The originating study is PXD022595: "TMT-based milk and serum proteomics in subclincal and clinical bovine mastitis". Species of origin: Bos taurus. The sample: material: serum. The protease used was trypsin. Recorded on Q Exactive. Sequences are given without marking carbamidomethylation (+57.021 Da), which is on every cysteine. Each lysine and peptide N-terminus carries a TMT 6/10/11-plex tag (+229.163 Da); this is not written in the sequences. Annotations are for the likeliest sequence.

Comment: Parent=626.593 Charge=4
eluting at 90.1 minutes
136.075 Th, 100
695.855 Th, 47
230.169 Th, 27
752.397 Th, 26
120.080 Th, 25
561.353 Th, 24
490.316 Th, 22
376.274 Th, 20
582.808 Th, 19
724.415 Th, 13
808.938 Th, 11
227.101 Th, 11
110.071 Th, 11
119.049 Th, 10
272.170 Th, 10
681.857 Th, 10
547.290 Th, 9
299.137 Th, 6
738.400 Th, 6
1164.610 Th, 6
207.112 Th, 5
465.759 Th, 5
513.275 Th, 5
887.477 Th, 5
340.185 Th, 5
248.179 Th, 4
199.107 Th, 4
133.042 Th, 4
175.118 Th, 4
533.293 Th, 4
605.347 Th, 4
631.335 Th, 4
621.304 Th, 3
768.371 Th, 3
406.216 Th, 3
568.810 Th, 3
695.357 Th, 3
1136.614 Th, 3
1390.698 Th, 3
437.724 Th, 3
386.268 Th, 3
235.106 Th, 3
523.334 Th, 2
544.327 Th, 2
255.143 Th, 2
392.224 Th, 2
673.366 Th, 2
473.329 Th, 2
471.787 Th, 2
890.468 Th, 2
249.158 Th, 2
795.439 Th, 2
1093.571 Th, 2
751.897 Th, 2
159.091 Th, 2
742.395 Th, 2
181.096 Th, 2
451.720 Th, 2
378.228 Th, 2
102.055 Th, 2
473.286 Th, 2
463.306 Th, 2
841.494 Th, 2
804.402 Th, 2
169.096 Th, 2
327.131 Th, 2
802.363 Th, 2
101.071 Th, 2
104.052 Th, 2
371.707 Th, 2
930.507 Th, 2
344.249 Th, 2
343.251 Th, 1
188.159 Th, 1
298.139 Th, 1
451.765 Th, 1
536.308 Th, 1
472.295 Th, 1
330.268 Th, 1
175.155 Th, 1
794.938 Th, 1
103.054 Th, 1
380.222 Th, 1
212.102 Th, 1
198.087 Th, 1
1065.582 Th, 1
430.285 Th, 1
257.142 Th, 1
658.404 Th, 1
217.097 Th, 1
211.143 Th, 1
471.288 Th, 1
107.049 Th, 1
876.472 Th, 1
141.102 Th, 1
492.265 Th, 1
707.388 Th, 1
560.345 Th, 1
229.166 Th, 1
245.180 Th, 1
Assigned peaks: 376.274 [y1] | 490.316 [y2] | 561.353 [y3] | 724.415 [y4] | 887.477 [y5] | 386.268 [b1] | 392.224 [b4^2] | 930.507 [b5] | 465.759 [b5^2] | 1093.571 [b6] | 547.290 [b6^2] | 1164.610 [b7] | 582.808 [b7^2] | 631.335 [b8^2] | 1390.698 [b9] | 695.855 [b9^2] | 752.397 [b10^2] | 808.938 [b11^2] | 890.468 [b12^2] | 473.286 [y2-NH3] | 544.327 [y3-NH3] | 707.388 [y4-NH3] | 1065.582 [a6] | 1136.614 [a7] | 141.102 [AP-CO internal] | 169.096 [AP internal] | 199.107 [PE-CO internal] | 207.112 [YA-CO internal] | 227.101 [PE internal] | 235.106 [YA internal] | 298.139 [APE internal] | 299.137 [YY-CO internal] | 327.131 [YY internal] | 340.185 [PEL internal] | 102.055 [imm. E] | 110.071 [imm. H] | 120.080 [imm. F] | 136.075 [imm. Y] | 230.169 [intact tag]
Proposed sequence: RHPYFYAPELLYYANK
Confidence: high, 99%
PTMs: only the fixed ones | Backbone bonds with an ion: 13 of 15 | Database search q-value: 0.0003 | Protein match: Albumin (ALB, P02769) | Location: 168-183 | Protein's organism: Bos taurus | Observed mass: 2502.343 Da